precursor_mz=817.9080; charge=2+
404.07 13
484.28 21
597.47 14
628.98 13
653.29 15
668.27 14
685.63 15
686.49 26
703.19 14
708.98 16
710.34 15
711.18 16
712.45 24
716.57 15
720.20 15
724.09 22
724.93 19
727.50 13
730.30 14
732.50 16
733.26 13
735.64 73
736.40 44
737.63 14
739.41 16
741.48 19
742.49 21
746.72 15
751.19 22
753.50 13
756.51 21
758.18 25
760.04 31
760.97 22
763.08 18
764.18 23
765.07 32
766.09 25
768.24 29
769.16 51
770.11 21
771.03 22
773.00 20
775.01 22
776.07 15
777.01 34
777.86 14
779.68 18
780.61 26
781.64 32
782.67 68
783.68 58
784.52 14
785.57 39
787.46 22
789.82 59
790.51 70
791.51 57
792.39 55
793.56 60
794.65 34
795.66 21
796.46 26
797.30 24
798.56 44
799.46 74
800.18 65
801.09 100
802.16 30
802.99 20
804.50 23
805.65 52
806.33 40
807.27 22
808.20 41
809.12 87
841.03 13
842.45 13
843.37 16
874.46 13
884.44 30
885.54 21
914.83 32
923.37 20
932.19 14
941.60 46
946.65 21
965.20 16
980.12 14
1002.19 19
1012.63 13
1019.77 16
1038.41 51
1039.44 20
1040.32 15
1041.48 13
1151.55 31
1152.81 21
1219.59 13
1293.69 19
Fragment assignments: b5+ at 484.28; b6+ at 597.47; b7+ at 712.45; y15++ at 782.67; y8+ at 792.39; precursor-H2O++ at 809.12; b8+ at 843.37; y9+ at 923.37; y10+ at 1038.41; y10+ iso1 at 1039.44; y11+ at 1151.55
Proposed peptides:
1. AIDALIDMPFGEGASK (fairly confident, 90%)
Mods: none
Formula: C72H115N17O24S
Calculated monoisotopic mass: 1633.8022 Da
Share of listed intensity explained: 15%
Bonds covered: 5 of 15
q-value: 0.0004
Precursor neutral mass: 1633.801 Da
Order taken from the database: I2-L5, P9-K16

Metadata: Protein digestion was performed with trypsin. For these spectra the fragmentation method was CID. Low-resolution MS/MS; allow 0.5 m/z on fragment masses.